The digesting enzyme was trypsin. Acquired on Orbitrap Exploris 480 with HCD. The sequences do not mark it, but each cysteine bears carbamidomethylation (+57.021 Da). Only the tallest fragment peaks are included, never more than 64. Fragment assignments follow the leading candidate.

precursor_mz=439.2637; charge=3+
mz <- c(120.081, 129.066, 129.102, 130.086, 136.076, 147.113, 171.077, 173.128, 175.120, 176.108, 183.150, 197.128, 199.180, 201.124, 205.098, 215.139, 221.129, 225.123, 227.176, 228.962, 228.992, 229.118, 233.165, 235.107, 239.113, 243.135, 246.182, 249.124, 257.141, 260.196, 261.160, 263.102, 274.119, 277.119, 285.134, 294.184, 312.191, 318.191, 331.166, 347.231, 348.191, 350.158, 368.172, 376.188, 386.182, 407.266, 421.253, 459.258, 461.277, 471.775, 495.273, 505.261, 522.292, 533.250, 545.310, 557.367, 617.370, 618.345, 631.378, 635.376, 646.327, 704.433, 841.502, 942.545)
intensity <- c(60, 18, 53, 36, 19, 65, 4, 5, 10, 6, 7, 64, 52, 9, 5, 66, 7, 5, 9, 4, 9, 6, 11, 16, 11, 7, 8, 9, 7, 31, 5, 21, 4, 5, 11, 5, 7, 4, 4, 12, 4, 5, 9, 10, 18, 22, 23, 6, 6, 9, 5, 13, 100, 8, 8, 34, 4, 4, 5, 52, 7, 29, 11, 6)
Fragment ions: 147.11 -> y1, 246.18 -> y2, 347.23 -> y3, 557.37 -> y5, 704.43 -> y6, 841.50 -> y7, 421.25 -> y7++, 942.55 -> y8, 471.78 -> y8++, 545.31 -> y9++, 227.18 -> b2, 129.10 -> y1-H2O, 130.09 -> y1-NH3, 199.18 -> a2, 294.18 -> PIT-H2O internal, 312.19 -> PIT internal, 368.17 -> FTH-H2O internal, 386.18 -> FTH internal, 459.26 -> FPIT internal, 495.27 -> HFPI internal, 533.25 -> FTHF internal, 120.08 -> F immonium
Best candidate: IIFTHFPITVK
Confidence: very high
Alternative assignments: none
Modified residues: none
Precursor mass error: -0.5 ppm
Matched intensity: 43%
Cleavages seen: 8 of 10
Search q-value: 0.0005
Precursor neutral mass: 1314.769 Da
Order taken from the database: P7-I8